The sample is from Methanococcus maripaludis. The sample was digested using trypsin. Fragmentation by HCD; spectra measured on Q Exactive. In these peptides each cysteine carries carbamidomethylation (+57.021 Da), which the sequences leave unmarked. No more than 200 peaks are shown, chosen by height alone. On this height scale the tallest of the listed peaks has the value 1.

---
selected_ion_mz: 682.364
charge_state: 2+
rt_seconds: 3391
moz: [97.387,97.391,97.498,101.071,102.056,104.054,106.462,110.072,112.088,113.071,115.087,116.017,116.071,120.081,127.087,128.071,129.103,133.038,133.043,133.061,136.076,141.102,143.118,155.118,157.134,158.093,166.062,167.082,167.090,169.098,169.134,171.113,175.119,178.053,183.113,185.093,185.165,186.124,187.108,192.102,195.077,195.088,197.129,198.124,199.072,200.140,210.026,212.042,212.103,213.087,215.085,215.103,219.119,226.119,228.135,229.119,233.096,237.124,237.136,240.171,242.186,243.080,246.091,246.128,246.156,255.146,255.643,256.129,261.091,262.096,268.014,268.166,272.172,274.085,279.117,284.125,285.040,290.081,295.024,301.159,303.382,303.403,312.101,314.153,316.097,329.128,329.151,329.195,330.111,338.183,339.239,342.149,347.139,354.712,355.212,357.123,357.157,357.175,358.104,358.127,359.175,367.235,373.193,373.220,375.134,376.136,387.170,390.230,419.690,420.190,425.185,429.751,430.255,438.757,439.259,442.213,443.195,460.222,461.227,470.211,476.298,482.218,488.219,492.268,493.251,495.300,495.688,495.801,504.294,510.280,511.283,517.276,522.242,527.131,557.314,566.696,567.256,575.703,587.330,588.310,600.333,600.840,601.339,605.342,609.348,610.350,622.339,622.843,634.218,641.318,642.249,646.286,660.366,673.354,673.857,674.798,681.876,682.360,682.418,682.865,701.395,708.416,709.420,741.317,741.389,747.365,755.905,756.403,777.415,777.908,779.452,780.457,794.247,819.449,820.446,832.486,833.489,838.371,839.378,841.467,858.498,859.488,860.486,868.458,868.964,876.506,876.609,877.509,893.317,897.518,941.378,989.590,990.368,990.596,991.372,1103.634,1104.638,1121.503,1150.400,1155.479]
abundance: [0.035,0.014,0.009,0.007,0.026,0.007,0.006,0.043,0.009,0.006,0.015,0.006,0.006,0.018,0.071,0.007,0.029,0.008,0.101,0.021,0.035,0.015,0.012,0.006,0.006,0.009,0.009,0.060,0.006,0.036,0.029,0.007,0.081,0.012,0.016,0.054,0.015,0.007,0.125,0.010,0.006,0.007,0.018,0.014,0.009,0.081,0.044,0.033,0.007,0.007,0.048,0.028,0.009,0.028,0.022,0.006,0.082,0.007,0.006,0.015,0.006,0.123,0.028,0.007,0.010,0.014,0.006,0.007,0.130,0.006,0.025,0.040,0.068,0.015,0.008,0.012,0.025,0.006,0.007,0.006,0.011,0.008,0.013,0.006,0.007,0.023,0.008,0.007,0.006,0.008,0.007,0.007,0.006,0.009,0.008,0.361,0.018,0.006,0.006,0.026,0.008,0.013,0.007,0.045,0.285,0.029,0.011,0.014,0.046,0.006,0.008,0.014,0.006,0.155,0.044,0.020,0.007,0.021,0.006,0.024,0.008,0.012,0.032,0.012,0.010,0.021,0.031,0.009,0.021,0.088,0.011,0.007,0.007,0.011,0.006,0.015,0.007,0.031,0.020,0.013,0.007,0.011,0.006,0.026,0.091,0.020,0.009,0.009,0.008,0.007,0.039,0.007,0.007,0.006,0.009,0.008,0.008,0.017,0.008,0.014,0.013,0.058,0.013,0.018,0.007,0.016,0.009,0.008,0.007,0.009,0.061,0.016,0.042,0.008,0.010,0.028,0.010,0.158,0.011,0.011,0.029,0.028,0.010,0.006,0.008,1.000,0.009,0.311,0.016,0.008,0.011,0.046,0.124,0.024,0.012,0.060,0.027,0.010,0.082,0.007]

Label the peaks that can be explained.
y8 = 876.506, b3-H2O = 357.123, y8 isotope = 877.509, b3 = 375.134, y8(2+) = 438.757, b2 = 261.091, b2-H2O = 243.080, y5 = 609.348, y4 = 510.280, a2 = 233.096, y1 = 175.119, int. NL-CO = 200.140, y2 = 272.172, y7 = 779.452, y10 = 1103.634, y6 = 708.416, y9 = 989.590, y3 = 373.220, y8(2+) isotope = 439.259, immonium H = 110.072, int. PAV = 268.166, int. PA = 169.098, b4 = 488.219, y8-H2O = 858.498, b3 isotope = 376.136, int. MN = 246.091, y8-NH3 = 859.488, y10 isotope = 1104.638, a1 = 102.056, int. PAVVHT = 605.342, b4-H2O = 470.211, y9 isotope = 990.596, int. NL = 228.135, a4 = 460.222, int. PAVVH = 504.294, y9(2+) = 495.300, y5 isotope = 610.350, prec(2+) = 682.360, y7 isotope = 780.457, int. PA-CO = 141.102, y8-H2O(2+) = 429.751, y2-NH3 = 255.146, prec(2+) isotope = 682.865, y7(2+) = 390.230, int. PAVV = 367.235, y6 isotope = 709.420, y4-H2O = 492.268, int. AV-CO = 143.118, y4 isotope = 511.283, y8-NH3 isotope = 860.486, y4-NH3 = 493.251, y9(2+) isotope = 495.801, y1-NH3 = 158.093, y6(2+) = 354.712, immonium R-NH3 = 112.088, prec-H2O(2+) isotope = 673.857, int. VHT = 338.183, int. MNL = 359.175, y3-H2O = 355.212, immonium M = 104.054, int. AV = 171.113, b5-H2O = 567.256, prec-H2O(2+) = 673.354, a4 isotope = 461.227, y8-H2O(2+) isotope = 430.255, int. VH = 237.136, a3 = 347.139, b3-NH3 = 358.104, b2 isotope = 262.096

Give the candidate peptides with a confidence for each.
EMNLPAVVHTPR (very strong)